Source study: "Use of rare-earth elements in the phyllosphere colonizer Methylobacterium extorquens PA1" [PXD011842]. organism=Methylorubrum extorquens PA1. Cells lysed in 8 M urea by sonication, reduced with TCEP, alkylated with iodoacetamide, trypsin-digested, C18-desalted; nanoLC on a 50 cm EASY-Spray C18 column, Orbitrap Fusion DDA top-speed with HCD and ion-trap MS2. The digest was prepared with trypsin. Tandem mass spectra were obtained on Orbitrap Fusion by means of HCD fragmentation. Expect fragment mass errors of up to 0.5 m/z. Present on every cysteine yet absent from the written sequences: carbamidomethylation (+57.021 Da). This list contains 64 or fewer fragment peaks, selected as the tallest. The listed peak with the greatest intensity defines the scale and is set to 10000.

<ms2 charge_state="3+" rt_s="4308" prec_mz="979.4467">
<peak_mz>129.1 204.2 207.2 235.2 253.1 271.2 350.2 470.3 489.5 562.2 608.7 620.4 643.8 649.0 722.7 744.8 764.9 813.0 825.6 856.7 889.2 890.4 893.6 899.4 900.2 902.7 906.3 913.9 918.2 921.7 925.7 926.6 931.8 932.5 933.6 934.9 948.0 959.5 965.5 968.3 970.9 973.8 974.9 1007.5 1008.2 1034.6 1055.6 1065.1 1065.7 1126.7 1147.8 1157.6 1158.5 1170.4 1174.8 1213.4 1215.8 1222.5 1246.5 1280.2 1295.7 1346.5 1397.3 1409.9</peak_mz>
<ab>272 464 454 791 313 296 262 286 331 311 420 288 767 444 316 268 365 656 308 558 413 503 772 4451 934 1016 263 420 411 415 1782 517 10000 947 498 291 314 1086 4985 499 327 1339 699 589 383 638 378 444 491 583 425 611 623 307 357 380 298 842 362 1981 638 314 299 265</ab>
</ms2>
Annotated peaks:
204.2 y(2) +GK
562.2 y(5) +DKD
1034.6 y(9)
1409.9 y(12) +MML
925.7 y(17)²⁺
1157.6 y(20)²⁺ +WDY
1222.5 y(21)²⁺ +E
899.4 y(23)³⁺ +HD
931.8 y(24)³⁺ +P
1158.5 b(9)
129.1 y(1)-H2O
906.3 b(7)-H2O
973.8 parent-H2O³⁺
Possible sequences:
1. (carb)-TPHDEWDYAGVNVMMLSEQKDKDGK 0.25
Precursor neutral mass: 2935.318 Da